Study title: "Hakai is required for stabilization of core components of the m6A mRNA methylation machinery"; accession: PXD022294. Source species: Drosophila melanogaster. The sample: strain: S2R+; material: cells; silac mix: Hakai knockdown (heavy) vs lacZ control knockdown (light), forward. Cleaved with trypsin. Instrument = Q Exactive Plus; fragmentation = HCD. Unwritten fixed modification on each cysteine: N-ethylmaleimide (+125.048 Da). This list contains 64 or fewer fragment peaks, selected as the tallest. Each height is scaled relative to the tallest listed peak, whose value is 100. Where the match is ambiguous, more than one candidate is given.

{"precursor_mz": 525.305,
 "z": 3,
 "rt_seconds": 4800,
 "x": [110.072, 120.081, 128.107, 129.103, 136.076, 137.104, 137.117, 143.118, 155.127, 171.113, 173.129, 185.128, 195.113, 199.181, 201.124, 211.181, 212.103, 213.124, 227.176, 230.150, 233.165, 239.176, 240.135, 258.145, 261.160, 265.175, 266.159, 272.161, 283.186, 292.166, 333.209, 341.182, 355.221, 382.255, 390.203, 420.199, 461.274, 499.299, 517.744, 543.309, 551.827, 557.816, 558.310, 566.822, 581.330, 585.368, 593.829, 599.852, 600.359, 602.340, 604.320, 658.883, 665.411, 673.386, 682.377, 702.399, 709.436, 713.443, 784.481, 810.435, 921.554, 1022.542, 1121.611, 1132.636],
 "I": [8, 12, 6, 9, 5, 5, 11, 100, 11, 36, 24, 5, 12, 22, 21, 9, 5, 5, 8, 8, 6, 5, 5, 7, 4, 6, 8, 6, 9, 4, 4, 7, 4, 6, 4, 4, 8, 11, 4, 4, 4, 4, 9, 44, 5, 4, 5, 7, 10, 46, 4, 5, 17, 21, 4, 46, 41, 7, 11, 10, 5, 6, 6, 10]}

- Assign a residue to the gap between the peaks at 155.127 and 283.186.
  The gap amounts to 128.059; the matching residue is glutamine (Q) at residue mass 128.059.

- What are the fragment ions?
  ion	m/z
imm H	110.07
imm F	120.08
y1-18	137.12
a2	143.12
y1	155.13
b2	171.11
int SI-28	173.13
int IA	185.13
int SI	201.12
int PN	212.10
a3	230.15
b3-18	240.14
b3	258.15
y2-18	265.18
y2-17	266.16
int SIA	272.16
y2	283.19
y3	382.26
int APNH	420.20
y8^2	461.27
y10-17^2	558.31
y10^2	566.82
y11-17^2	593.83
y5	600.36
y11^2	602.34
int PNHAIA	604.32
y12^2	658.88
y13^2	702.40
y6	713.44
y7	784.48
y10	1132.64

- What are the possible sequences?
  AVSIAPNHAIAFVQK[+8.0142] (very strong, 99%)